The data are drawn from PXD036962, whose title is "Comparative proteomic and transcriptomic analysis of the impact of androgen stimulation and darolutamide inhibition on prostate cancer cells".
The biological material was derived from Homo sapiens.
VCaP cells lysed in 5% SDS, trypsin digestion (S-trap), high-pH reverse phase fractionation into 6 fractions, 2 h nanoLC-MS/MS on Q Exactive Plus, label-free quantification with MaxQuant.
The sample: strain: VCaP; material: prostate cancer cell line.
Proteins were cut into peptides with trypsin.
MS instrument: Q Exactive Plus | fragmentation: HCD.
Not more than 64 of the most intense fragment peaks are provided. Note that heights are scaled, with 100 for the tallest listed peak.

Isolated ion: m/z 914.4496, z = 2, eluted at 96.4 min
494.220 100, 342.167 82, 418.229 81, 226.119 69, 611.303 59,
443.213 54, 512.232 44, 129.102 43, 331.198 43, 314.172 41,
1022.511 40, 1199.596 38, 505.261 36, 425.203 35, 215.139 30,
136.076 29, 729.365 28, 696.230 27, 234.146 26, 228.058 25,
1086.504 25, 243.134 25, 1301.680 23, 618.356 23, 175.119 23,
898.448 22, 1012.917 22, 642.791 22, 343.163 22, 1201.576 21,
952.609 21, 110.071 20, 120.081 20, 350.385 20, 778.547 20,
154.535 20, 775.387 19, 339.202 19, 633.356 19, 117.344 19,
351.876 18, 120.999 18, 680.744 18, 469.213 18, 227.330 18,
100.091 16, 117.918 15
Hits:
1. (+42.01)-ADLTSVLTSVM(+15.99)FSPSSK - strong, 90%
PTMs: acetylation on the N-terminus and oxidation on M11 | Formula: C79H130N18O29S | Theoretical neutral mass: 1826.8972 Da | Precursor error: -6.9 ppm | Matched intensity: 44% | Bond coverage: 8 of 16 | Protein: Isoform 2 of RNA-binding protein Musashi homolog 2 (MSI2, Q96DH6-2) | Residues: 2-18 | Taxon: Homo sapiens | Measured neutral mass: 1826.885 Da
Peak annotations: 120.081 (F immonium) | 129.102 (y(1)-H2O) | 234.146 (y(2)) | 314.172 (a(3)) | 342.167 (b(3)) | 418.229 (y(4)) | 425.203 (b(4)-H2O) | 443.213 (b(4)) | 505.261 (y(5)) | 512.232 (b(5)-H2O) | 611.303 (b(6)-H2O) | 898.448 (y(8)) | 1022.511 (y(10)-CH4SO) | 1086.504 (y(10)) | 1199.596 (y(11))